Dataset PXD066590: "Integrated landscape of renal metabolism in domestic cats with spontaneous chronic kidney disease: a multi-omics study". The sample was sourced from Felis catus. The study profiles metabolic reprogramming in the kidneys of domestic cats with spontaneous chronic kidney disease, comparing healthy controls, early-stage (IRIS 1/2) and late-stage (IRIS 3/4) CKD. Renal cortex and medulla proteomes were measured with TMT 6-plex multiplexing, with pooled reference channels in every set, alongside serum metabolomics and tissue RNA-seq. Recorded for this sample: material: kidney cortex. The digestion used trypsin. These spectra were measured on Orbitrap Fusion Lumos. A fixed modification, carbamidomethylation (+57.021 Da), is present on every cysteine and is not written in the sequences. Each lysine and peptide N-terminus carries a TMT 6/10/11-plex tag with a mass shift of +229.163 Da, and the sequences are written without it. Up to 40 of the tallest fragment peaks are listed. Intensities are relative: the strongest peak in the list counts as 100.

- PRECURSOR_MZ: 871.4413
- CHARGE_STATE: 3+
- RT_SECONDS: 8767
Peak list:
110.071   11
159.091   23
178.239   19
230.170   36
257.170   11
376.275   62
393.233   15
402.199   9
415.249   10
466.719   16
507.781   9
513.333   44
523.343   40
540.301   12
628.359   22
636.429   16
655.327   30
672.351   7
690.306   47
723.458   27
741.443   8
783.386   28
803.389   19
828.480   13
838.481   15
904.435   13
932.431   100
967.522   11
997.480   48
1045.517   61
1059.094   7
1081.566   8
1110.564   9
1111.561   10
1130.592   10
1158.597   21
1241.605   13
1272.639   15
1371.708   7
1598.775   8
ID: GQCDLELINVCNEN(deam)SLFK (very strong)
Molecular formula: C106[13C]8H184N26[15N]2O37S2
Theoretical neutral mass: 2611.3028 Da
Bond coverage: 15 of 17
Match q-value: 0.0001
Source protein: Clathrin heavy chain (CLTC, A0ABI7Z5T9)
Residues: 924-941
Organism: Felis catus
Measured neutral mass: 2611.302 Da
Residues whose order the peaks leave open: G1-Q2, C3-D4
Annotated peaks: 376.275 is y1+; 523.343 is y2+; 636.429 is y3+; 723.458 is y4+; 838.481 is y5+; 967.522 is y6+; 1081.566 is y7+; 1241.605 is y8+; 415.249 is b2+; 690.306 is b4+; 803.389 is b5+; 932.431 is b6+; 1045.517 is b7+; 1158.597 is b8+; 1272.639 is b9+; 1371.708 is b10+; 904.435 is a6+; 230.170 is cleaved tag